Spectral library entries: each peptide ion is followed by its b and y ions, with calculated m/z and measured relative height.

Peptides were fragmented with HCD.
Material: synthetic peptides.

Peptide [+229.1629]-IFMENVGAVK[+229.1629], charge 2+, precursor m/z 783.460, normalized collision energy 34
(343.2543;100) (b1)
(376.2757;88) (y1)
(475.3441;31) (y2)
(490.3227;52) (b2)
(546.3813;16) (y3)
(603.4027;83) (y4)
(621.3632;28) (b3)
(702.4711;22) (y5)
(750.4058;36) (b4)
(816.5141;31) (y6)
(864.4487;41) (b5)
(945.5566;20) (y7)
(963.5171;26) (b6)
(1020.5386;13) (b7)
(1076.5972;20) (y8)
(1091.5757;21) (b8)
(1190.6440;16) (b9)
(1223.6655;38) (y9)

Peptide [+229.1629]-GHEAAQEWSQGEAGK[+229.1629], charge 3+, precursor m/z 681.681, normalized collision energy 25
(277.1502;2) (b3²⁺)
(312.6688;4) (b4²⁺)
(348.1873;5) (b5²⁺)
(376.2757;10) (y1)
(409.7321;8) (y6²⁺)
(412.2166;27) (b6²⁺)
(424.2506;4) (b2)
(433.2972;66) (y2)
(453.2481;6) (y7²⁺)
(476.7379;99) (b7²⁺)
(504.3343;69) (y3)
(546.2878;7) (y8²⁺)
(553.2932;7) (b3)
(569.7776;44) (b8²⁺)
(610.8091;1) (y9²⁺)
(613.2936;39) (b9²⁺)
(624.3303;10) (b4)
(633.3769;27) (y4)
(674.8384;1) (y10²⁺)
(677.3229;25) (b10²⁺)
(690.3984;100) (y5)
(695.3674;16) (b5)
(705.8336;33) (b11²⁺)
(770.3549;36) (b12²⁺)
(805.8735;17) (b13²⁺)
(818.4570;25) (y6)
(823.4260;17) (b6)
(834.3842;2) (b14²⁺)
(905.4890;40) (y7)
(952.4686;36) (b7)
(1091.5682;9) (y8)
(1138.5479;14) (b8)
(1220.6108;3) (y9)
(1225.5800;8) (b9)

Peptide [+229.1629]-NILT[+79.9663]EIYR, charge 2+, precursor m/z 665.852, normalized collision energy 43
(175.1190;100) (y1)
(338.1823;23) (y2)
(344.2131;86) (b1)
(451.2664;41) (y3)
(457.2972;61) (b2)
(570.3813;24) (b3)
(580.3090;13) (y4)

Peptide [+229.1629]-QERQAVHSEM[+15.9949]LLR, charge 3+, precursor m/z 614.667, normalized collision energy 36
(175.1190;100) (y1)
(288.2030;5) (y2)
(322.1899;25) (b3²⁺)
(358.2288;5) (b1)
(386.2192;11) (b4²⁺)
(401.2871;7) (y3)
(421.7377;10) (b5²⁺)
(451.2317;6) (y7²⁺)
(471.2719;18) (b6²⁺)
(487.2714;14) (b2)
(539.8014;32) (b7²⁺)
(583.3174;50) (b8²⁺)
(647.8387;44) (b9²⁺)
(678.3643;8) (y11²⁺)
(721.3564;24) (b10²⁺)
(764.3971;13) (y6)
(777.8984;10) (b11²⁺)
(834.4405;12) (b12²⁺)
(842.4682;8) (b5)
(901.4560;8) (y7)
(941.5366;17) (b6)

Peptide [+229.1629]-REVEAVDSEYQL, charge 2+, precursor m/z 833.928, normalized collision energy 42
(132.1019;9) (y1)
(260.1605;4) (y2)
(386.2713;12) (b1)
(457.2689;13) (b6²⁺)
(514.7823;100) (b7²⁺)
(558.2983;26) (b8²⁺)
(622.8196;17) (b9²⁺)
(743.4249;23) (b4)
(814.4620;17) (b5)
(913.5305;7) (b6)
(1028.5574;43) (b7)
(1115.5895;7) (b8)
(1244.6320;17) (b9)

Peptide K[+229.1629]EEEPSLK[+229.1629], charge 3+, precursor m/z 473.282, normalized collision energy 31
(244.1575;3) (b2²⁺)
(288.6996;1) (y3²⁺)
(308.6788;2) (b3²⁺)
(337.2259;99) (y4²⁺)
(373.2001;1) (b4²⁺)
(376.2757;93) (y1)
(421.7265;3) (b5²⁺)
(487.3078;54) (b2)
(489.3598;47) (y2)
(576.3918;68) (y3)
(616.3503;60) (b3)
(673.4446;70) (y4)
(745.3929;100) (b4)
(802.4872;2) (y5)
(929.4777;3) (b6)

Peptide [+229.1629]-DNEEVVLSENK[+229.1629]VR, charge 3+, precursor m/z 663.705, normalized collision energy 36
(175.1190;41) (y1)
(274.1874;4) (y2)
(316.2263;3) (y3²⁺)
(345.1971;28) (b1)
(373.2477;41) (y4²⁺)
(437.7690;6) (y5²⁺)
(459.2401;10) (b2)
(481.2850;15) (y6²⁺)
(537.8271;24) (y7²⁺)
(587.3613;23) (y8²⁺)
(588.2827;36) (b3)
(636.8955;31) (y9²⁺)
(701.4168;22) (y10²⁺)
(717.3253;94) (b4)
(745.4882;13) (y4)
(765.9381;8) (y11²⁺)
(816.3937;100) (b5)
(822.9595;42) (y12²⁺)
(858.4644;41) (b11²⁺)
(874.5308;12) (y5)
(907.9987;55) (b12²⁺)
(915.4621;68) (b6)
(961.5628;51) (y6)
(1028.5461;18) (b7)
(1074.6469;42) (y7)
(1115.5781;4) (b8)
(1173.7153;23) (y8)
(1244.6207;6) (b9)
(1272.7837;9) (y9)
(1401.8263;3) (y10)